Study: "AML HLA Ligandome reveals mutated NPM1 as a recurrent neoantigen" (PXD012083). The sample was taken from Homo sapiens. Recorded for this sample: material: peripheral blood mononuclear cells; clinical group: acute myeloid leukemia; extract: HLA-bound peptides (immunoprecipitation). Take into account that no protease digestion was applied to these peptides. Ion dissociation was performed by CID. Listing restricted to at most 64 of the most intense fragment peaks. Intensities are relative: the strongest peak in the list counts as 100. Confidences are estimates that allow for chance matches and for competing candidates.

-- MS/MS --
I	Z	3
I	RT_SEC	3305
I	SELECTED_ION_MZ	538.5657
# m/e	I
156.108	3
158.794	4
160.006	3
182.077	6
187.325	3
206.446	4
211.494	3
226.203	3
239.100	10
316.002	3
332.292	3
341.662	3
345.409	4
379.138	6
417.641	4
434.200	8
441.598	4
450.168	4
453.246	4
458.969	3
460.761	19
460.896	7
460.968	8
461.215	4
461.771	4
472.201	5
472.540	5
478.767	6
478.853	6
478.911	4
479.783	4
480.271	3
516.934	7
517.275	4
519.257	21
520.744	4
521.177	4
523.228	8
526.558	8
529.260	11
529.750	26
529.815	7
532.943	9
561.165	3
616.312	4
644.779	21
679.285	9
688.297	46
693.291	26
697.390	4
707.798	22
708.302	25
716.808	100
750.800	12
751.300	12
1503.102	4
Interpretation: LDYDHGSRSQESGY
Confidence in the match: high, 90%
Modifications: none; Formula: C67H96N20O27; Mass error: -0.1 ppm; Cleavages seen: 5 of 13; Organism: Homo sapiens
Ion assignments:
y2: 239.100
b11^2: 644.779
b12-18^2: 679.285
b12^2: 688.297
y12^2: 693.291
b13-18^2: 707.798
b13-17^2: 708.302
b13^2: 716.808
y13^2: 750.800
y13^2 isotope: 751.300